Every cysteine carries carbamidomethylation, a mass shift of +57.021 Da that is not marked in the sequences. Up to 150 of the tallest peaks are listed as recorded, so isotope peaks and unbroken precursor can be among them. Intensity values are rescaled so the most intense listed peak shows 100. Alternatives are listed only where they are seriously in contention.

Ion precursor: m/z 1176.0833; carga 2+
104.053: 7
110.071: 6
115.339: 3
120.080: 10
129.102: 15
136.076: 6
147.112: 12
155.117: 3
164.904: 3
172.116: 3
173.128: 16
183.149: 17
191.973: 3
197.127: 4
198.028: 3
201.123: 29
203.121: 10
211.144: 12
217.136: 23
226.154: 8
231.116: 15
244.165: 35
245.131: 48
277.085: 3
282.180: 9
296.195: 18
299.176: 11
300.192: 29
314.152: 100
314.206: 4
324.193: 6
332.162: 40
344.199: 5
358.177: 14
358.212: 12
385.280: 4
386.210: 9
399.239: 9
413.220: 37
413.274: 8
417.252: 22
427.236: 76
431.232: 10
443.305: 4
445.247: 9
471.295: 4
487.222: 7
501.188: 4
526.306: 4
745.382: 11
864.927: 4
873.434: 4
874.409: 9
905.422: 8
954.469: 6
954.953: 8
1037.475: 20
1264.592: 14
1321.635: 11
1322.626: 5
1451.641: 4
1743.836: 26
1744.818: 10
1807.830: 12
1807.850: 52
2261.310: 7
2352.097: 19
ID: MLSIVPLM(ox)EGGGLYETGAGGSAPK
Conf.: fairly high
Intensity explained: 66%; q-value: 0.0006; Neutral mass: 2350.152 Da; Order not shown by the fragments: M1-L2, P6-E9, G10-E15, T16-A22
What each peak is:
imm M 104.053
y1-H2O 129.102
imm Y 136.076
y1 147.112
int LS-CO 173.128
int PL-CO 183.149
int VP 197.127
int LS 201.123
int PL 211.144
a2 217.136
y2-H2O 226.154
y2 244.165
b2 245.131
int M(ox)E 277.085
int SIV-H2O 282.180
int LSI-H2O 296.195
int SIV 300.192
b3-H2O 314.152
int LSI 314.206
b3 332.162
int PLM(ox) 358.177
int LSIV 413.274
a4 417.252
b4-H2O 427.236
b4 445.247
int PLM(ox)E 487.222
b5-H2O 526.306
y9 745.382
y15 1321.635
y19 1807.850

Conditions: Proteolysis: trypsin. Mass spectrometer used: Q Exactive. Where isotope peaks gave a fragment's charge, it was converted to its singly charged m/z.